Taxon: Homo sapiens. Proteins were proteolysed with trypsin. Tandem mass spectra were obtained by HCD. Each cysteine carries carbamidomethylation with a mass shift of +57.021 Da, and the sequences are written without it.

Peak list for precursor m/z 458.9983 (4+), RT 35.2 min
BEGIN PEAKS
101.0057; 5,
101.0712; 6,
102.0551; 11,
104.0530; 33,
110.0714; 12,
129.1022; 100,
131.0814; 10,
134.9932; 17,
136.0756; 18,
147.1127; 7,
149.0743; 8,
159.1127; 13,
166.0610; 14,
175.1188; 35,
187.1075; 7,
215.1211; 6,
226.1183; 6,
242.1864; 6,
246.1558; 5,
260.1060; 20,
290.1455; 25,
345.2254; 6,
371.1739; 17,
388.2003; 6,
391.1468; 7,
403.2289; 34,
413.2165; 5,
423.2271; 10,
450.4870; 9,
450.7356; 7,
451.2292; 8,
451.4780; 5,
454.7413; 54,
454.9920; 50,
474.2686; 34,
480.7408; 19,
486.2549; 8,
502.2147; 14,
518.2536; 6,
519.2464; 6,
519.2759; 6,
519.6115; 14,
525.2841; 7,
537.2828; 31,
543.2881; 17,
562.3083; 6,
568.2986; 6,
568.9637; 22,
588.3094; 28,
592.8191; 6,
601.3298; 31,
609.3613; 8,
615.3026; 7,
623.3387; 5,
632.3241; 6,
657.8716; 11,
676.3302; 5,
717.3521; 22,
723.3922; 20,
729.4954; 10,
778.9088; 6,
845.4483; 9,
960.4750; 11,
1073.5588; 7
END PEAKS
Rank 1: KMQMLKLDKENAIDR, tentative or KMQMLKLDKENALDR, tentative
Mass alone cannot separate the I and L versions.
Observed mass: 1831.964 Da
Annotation under the best match:
| m/z | ion |
|---|---|
| 101.0712 | imm Q |
| 102.0551 | imm E |
| 104.0530 | imm M |
| 175.1188 | y1 |
| 242.1864 | internal LK |
| 260.1060 | internal MQ |
| 290.1455 | y2 |
| 371.1739 | b3-NH3 |
| 388.2003 | b3 |
| 391.1468 | internal MQM |
| 403.2289 | y3 |
| 423.2271 | y7++ |
| 454.7413 | precursor-NH3++++ |
| 454.9920 | precursor-NH3++++ isotope |
| 474.2686 | y4 |
| 480.7408 | y8++ |
| 486.2549 | b8-NH3++ |
| 502.2147 | b4-NH3 |
| 519.2464 | b4 |
| 525.2841 | y13+++ |
| 537.2828 | y9++ |
| 568.9637 | y14+++ |
| 588.3094 | y5 |
| 592.8191 | y10-NH3++ |
| 601.3298 | y10++ |
| 615.3026 | b5-NH3 |
| 623.3387 | b10++ |
| 632.3241 | b5 |
| 657.8716 | y11++ |
| 717.3521 | y6 |
| 723.3922 | y12++ |
| 778.9088 | y13-NH3++ |
| 845.4483 | y7 |
| 960.4750 | y8 |
| 1073.5588 | y9 |